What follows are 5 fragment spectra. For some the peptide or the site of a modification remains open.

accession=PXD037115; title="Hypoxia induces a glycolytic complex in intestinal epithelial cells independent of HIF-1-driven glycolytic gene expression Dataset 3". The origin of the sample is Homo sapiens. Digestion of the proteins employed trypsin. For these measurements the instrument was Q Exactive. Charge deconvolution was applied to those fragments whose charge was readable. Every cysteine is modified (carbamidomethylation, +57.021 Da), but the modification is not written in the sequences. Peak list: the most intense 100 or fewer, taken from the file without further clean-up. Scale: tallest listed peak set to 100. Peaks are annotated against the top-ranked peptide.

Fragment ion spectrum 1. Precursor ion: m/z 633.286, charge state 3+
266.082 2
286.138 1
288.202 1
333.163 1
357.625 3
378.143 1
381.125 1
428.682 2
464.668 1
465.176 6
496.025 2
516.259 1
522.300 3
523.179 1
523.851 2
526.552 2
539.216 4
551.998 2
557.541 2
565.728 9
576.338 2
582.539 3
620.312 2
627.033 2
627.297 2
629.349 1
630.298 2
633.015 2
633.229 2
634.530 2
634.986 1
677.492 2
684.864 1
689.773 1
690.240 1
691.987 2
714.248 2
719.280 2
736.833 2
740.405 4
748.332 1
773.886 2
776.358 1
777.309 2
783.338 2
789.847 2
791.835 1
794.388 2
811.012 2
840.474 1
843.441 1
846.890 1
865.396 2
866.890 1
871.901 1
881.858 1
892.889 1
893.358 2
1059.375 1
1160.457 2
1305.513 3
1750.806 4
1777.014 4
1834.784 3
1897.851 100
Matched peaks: 288.202 y(2) +IR, 522.300 y(4) +SF, 740.405 y(6) +FA, 1750.806 y(15), 714.248 b(6), 1059.375 b(9) +VDM, 1305.513 b(11) +VF, 866.890 y(15)-H2O^2, 1897.851 precursor
Top candidate: FGVEQDVDMVFASFIR + a calcium ion in place of two protons (+37.947 Da) (site open)
Match confidence: 40%
Observed mass: 1896.836 Da

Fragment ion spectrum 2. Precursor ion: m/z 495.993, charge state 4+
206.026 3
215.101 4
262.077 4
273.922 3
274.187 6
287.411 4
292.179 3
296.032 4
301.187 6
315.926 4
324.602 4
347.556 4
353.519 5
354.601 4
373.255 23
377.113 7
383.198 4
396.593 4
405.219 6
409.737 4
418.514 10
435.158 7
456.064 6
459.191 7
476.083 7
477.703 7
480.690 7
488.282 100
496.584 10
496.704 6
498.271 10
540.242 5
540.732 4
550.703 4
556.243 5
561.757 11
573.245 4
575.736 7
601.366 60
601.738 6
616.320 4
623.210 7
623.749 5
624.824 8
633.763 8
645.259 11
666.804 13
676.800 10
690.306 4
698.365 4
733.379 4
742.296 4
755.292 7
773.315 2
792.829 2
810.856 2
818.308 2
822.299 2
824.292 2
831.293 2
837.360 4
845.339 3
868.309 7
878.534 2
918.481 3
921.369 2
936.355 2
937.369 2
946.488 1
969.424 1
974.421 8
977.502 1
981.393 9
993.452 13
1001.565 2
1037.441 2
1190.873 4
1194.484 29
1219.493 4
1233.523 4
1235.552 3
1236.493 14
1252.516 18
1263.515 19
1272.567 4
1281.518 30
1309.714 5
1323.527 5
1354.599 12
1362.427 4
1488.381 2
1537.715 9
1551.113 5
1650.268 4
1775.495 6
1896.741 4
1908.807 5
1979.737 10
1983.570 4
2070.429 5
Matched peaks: 274.187 y(2) +VR, 373.255 y(3) +V, 488.282 y(4) +D, 601.366 y(5) +L, 301.187 y(5)^2, 1001.565 y(9), 459.191 b(4), 645.259 b(6) +EG, 540.242 b(10)^2, 1194.484 b(11) +D, 1281.518 b(12) +S, 292.179 y(5)-H2O^2, 624.824 y(11)-NH3^2, 1263.515 b(12)-H2O, 215.101 internal VD
Top candidate: GHYTEGAELVDSVLDVVR with a sodium ion in place of a proton (+21.982 Da); the site is not settled
Match confidence: 90%
Observed mass: 1979.943 Da

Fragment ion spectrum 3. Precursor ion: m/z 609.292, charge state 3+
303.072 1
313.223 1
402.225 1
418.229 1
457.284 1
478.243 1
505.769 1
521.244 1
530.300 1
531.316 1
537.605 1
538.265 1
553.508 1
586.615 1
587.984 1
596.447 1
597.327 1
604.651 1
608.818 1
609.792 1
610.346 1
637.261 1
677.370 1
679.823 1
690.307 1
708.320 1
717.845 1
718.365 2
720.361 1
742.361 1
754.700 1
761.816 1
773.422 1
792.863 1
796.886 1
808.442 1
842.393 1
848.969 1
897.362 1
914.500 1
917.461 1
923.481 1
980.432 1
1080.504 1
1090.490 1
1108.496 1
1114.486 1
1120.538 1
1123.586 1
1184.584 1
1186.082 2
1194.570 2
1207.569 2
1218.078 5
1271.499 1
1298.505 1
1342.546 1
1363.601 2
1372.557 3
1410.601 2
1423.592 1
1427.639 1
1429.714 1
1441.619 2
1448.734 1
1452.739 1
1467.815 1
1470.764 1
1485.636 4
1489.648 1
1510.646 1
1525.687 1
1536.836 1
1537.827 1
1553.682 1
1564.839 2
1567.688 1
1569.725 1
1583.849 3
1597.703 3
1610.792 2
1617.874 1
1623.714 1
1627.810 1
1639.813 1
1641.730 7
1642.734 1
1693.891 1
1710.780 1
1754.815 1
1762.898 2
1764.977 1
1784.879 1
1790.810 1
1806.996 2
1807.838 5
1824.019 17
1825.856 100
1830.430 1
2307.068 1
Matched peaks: 530.300 y(5), 718.365 y(7) +GM, 917.461 y(9) +AQ, 1271.499 y(13), 1372.557 y(14) +T, 1485.636 y(15) +L, 792.863 y(16)^2 +V, 1641.730 y(17) +G, 1754.815 y(18) +I, 980.432 b(11), 1108.496 b(12) +Q, 1410.601 b(15) +GMN, 1567.688 y(16)-NH3, 1623.714 y(17)-H2O, 1090.490 b(12)-H2O, 1080.504 a(12), 1825.856 precursor, 1642.734 y(17)+i
Top candidate: AIGVLTSGGDAQGMNAAVR with a potassium ion in place of a proton (+37.956 Da) (unlocalised)
Match confidence: 40%
Observed mass: 1824.854 Da

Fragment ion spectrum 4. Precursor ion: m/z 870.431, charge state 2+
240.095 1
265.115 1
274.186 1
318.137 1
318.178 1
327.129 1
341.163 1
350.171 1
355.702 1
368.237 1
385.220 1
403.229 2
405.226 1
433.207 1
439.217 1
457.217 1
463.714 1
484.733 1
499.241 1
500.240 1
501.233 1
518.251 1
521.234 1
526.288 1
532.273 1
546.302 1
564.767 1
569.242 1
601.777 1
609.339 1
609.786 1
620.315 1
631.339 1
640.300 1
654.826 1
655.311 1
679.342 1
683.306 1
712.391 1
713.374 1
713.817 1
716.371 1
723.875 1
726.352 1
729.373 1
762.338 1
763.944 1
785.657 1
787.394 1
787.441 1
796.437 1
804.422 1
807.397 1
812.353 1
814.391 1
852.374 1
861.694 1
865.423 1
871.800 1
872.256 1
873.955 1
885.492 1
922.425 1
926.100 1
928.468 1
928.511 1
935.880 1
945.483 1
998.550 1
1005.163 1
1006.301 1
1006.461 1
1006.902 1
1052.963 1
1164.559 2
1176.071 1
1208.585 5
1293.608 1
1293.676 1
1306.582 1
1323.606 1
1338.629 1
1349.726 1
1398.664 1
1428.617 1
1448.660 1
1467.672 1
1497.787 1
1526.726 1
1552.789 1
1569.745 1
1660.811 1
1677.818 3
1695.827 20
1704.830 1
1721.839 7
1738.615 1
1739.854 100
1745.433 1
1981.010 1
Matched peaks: 274.186 y(2) +VR, 403.229 y(3) +E, 518.251 y(4) +D, 631.339 y(5) +I, 928.511 y(8) +PTV, 1208.585 y(10) +LE[Cation:Ca], 1323.606 y(11) +D, 1569.745 y(13) +FV, 318.178 b(3) +AVF, 532.273 b(5) +VD, 812.353 b(7) +LE[Cation:Ca], 385.220 y(3)-H2O, 500.240 y(4)-H2O, 501.233 y(4)-NH3, 712.391 y(6)-H2O, 713.374 y(6)-NH3, 1306.582 y(11)-NH3, 1448.660 b(13)-H2O, 1739.854 precursor
Top candidate: AVFVDLEPTVIDEVR plus a calcium ion in place of two protons (+37.947 Da), site not determined
Match confidence: 40%
Observed mass: 1738.847 Da

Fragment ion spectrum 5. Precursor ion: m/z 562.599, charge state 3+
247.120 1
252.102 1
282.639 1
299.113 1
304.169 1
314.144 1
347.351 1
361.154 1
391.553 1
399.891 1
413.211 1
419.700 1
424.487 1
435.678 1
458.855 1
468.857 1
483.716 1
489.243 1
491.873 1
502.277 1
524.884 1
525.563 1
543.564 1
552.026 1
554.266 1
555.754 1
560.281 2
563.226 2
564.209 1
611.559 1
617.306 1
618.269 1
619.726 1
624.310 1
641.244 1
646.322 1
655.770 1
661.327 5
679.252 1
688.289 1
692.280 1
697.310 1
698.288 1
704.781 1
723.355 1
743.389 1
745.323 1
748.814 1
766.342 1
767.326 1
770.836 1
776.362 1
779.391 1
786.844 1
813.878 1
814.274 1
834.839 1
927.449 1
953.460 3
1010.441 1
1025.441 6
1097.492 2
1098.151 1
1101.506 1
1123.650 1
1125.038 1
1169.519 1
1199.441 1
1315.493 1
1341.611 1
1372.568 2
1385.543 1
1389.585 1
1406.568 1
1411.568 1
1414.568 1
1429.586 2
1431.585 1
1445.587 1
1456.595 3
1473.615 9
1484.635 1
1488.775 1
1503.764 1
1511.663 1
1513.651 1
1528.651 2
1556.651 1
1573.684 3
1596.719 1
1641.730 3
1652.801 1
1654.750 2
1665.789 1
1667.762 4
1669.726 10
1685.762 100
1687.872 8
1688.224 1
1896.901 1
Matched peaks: 489.243 y(4), 560.281 y(5) +A, 661.327 y(6) +T, 1372.568 y(11), 1473.615 y(12) +T, 491.873 y(12)^3, 786.844 y(13)^2 +V, 1025.441 b(8), 1511.663 b(13), 1456.595 y(12)-NH3, 1685.762 precursor
Top candidate: LVTMQIWDTAGQER plus a potassium ion in place of a proton (+37.956 Da), site not determined
Match confidence: 40%
Observed mass: 1684.775 Da